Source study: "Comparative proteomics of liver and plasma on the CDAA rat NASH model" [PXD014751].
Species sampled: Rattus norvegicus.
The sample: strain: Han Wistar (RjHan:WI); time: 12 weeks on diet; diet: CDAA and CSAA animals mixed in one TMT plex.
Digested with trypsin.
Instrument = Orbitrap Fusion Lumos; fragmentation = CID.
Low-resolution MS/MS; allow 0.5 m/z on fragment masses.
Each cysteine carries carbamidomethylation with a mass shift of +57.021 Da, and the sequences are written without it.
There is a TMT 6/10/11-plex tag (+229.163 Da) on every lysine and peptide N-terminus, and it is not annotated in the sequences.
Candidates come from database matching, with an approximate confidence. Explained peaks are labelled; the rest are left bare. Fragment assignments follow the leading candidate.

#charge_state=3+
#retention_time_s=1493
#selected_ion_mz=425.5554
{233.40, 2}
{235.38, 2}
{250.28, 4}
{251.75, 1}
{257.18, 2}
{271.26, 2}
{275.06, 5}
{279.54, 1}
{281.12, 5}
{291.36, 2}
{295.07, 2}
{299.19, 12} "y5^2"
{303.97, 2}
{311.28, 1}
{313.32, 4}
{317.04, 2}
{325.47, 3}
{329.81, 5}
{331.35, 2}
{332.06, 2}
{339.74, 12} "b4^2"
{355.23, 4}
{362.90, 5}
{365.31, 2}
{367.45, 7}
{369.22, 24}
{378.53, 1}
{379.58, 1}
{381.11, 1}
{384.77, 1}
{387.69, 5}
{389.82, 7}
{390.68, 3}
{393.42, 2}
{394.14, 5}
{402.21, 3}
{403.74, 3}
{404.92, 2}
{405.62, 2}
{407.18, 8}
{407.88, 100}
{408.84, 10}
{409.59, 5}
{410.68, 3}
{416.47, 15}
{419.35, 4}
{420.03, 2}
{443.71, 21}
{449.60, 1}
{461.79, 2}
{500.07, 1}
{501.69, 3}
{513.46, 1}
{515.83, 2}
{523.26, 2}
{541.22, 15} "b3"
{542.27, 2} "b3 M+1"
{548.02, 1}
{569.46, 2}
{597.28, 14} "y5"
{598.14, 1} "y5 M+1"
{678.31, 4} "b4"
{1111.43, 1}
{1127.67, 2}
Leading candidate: SSHHPHTSR (prob. 0.98)
PTMs: only the fixed ones
Formula: C50[13C]4H84N19[15N]O16
Bonds covered: 2 of 8
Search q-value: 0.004
Precursor neutral mass: 1273.644 Da
Cleavage: one end was not made by the enzyme
Order not shown by the fragments: S1-H3, P5-R9